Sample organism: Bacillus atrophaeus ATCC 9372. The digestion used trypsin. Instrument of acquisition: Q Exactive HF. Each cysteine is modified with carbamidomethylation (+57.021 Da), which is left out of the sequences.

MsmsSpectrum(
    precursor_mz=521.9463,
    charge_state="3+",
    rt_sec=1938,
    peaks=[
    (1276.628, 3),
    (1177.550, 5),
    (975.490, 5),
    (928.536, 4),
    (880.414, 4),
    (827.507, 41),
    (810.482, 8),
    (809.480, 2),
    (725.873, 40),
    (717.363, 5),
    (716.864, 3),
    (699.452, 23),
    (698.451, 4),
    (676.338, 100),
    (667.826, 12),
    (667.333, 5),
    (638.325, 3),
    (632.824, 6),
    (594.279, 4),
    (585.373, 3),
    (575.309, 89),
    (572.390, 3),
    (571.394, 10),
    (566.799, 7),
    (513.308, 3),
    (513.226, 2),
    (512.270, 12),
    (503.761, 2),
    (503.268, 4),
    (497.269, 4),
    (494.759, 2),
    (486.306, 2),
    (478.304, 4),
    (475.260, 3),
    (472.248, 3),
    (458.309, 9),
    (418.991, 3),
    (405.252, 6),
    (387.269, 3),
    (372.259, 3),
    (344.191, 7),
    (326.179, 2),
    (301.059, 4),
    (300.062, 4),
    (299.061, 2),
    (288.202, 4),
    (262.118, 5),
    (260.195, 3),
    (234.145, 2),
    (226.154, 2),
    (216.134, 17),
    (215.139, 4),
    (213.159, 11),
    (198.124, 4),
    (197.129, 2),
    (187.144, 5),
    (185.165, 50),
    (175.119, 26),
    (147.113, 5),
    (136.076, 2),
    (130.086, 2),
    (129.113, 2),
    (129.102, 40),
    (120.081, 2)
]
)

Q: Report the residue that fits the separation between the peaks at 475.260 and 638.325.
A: Measured gap 163.065 versus residue mass 163.063: a match to tyrosine (Y).

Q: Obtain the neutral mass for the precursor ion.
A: That works out to 1562.817 Da: (m/z − 1.00728) × 3.

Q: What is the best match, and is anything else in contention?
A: IVSDLRNQYGKDR
Chance of being right: 0.99

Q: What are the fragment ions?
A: {"immonium R": 129.113, "immonium Y": 136.076, "y1": 175.119, "a2": 185.165, "b2": 213.159, "y4": 475.260, "y9-17(2+)": 566.799, "y9(2+)": 575.309, "y10(2+)": 632.824, "y5": 638.325, "y11-18(2+)": 667.333, "y11-17(2+)": 667.826, "y11(2+)": 676.338, "y12-18(2+)": 716.864, "y12-17(2+)": 717.363, "y12(2+)": 725.873}
Probably co-isolated: SKQQLAVLR, 2+, precursor 521.82. Ions: b2 216.134, y2 288.202, b3 344.191, y3 387.269, y4 458.309, b4 472.248, y5 571.394, y6 699.452, y7 827.507